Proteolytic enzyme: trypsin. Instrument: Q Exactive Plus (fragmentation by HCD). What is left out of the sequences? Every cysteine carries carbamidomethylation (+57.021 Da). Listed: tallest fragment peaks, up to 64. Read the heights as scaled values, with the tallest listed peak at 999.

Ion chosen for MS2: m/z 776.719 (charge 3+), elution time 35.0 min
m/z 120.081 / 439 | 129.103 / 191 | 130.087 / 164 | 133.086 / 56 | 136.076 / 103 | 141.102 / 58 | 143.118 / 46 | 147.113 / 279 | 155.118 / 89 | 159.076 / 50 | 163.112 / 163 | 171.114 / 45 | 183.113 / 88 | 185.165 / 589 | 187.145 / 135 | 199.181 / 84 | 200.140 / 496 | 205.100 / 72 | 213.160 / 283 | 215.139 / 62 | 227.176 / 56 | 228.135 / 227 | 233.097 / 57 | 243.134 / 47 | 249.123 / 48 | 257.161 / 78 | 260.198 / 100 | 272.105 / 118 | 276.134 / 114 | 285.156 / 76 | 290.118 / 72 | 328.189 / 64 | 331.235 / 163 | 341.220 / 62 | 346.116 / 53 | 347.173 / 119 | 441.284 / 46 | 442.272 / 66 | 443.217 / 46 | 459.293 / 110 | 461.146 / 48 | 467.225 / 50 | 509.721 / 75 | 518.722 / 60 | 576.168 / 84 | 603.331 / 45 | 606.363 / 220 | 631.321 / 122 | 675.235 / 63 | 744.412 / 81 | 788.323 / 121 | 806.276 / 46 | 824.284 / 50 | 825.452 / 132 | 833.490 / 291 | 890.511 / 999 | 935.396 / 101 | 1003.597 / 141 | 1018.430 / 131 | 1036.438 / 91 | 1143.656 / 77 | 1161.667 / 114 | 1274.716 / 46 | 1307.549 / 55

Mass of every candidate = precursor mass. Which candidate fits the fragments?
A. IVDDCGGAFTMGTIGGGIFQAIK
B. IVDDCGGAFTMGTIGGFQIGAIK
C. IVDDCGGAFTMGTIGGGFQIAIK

IVDDCGGAFTMGTIGGGIFQAIK, labeled A. The number of matched b and y ions is 15 for A, 13 for B and 13 for C.

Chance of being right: 99%
Peak identities: immonium F (120.081), y1-18 (129.103), y1-17 (130.087), internal IG-28 (143.118), y1 (147.113), internal GT (159.076), internal IG (171.114), a2 (185.165), internal TI-28 (187.145), internal TM-28 (205.100), b2 (213.160), internal TI (215.139), internal IGG (228.135), internal TM (233.097), internal FT (249.123), y2 (260.198), internal TMG-18 (272.105), internal FQ (276.134), internal IGGG (285.156), internal TMG (290.118), b3 (328.189), y3 (331.235), internal CGGA (346.116), internal FQA (347.173), y4-18 (441.284), y4-17 (442.272), b4 (443.217), y4 (459.293), y5 (606.363), b8 (788.323), y8 (833.490), y9 (890.511), b9 (935.396), y10 (1003.597), b10-18 (1018.430), b10 (1036.438), y12-18 (1143.656), y12 (1161.667), b13-18 (1307.549)